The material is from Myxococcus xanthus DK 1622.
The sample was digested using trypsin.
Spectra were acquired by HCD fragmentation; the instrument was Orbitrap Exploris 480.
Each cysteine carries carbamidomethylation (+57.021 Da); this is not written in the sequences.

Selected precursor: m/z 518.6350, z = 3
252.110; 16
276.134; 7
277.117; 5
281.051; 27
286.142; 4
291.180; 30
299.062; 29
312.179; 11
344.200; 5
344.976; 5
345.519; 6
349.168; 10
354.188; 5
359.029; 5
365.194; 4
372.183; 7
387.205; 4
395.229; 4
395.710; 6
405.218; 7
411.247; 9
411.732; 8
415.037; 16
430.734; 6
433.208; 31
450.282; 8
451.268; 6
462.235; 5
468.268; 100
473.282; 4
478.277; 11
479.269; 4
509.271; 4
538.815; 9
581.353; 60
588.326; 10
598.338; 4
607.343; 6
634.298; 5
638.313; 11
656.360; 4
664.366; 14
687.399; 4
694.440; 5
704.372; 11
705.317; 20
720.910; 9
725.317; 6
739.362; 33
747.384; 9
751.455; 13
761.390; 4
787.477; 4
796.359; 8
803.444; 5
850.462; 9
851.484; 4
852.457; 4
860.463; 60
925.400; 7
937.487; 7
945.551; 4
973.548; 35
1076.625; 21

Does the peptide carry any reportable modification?
No, none to report.

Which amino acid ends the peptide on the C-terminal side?
Arginine, symbol R.

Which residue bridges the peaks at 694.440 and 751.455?
The difference is 57.015, which corresponds to glycine (G), residue mass 57.021.

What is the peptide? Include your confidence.
1) IINHPEVGILGVHR 0.99

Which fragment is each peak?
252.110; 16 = int. NH
276.134; 7 = none
277.117; 5 = none
281.051; 27 = none
286.142; 4 = int. EVG
291.180; 30 = y_5^2
299.062; 29 = none
312.179; 11 = y_2
344.200; 5 = none
344.976; 5 = none
345.519; 6 = none
349.168; 10 = none
354.188; 5 = none
359.029; 5 = none
365.194; 4 = int. INH
372.183; 7 = none
387.205; 4 = none
395.229; 4 = none
395.710; 6 = none
405.218; 7 = none
411.247; 9 = y_3
411.732; 8 = none
415.037; 16 = none
430.734; 6 = b_8^2
433.208; 31 = none
450.282; 8 = a_4
451.268; 6 = none
462.235; 5 = none
468.268; 100 = y_4
473.282; 4 = none
478.277; 11 = b_4
479.269; 4 = none
509.271; 4 = none
538.815; 9 = y_10^2
581.353; 60 = y_5
588.326; 10 = none
598.338; 4 = y_11-18^2
607.343; 6 = y_11^2
634.298; 5 = none
638.313; 11 = none
656.360; 4 = none
664.366; 14 = y_12^2
687.399; 4 = none
694.440; 5 = y_6
704.372; 11 = b_6
705.317; 20 = none
720.910; 9 = y_13^2
725.317; 6 = none
739.362; 33 = none
747.384; 9 = none
751.455; 13 = y_7
761.390; 4 = none
787.477; 4 = none
796.359; 8 = none
803.444; 5 = b_7
850.462; 9 = none
851.484; 4 = none
852.457; 4 = none
860.463; 60 = b_8
925.400; 7 = none
937.487; 7 = none
945.551; 4 = a_9
973.548; 35 = b_9
1076.625; 21 = y_10

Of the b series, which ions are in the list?
b4, b6, b7, b8 and b9.

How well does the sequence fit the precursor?
The calculated m/z comes out at 518.6352, for an error of -0.4 ppm.

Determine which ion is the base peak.
The peak at m/z 468.268 comes from y_4, that is, the last 4 residues (GVHR), charge 1+.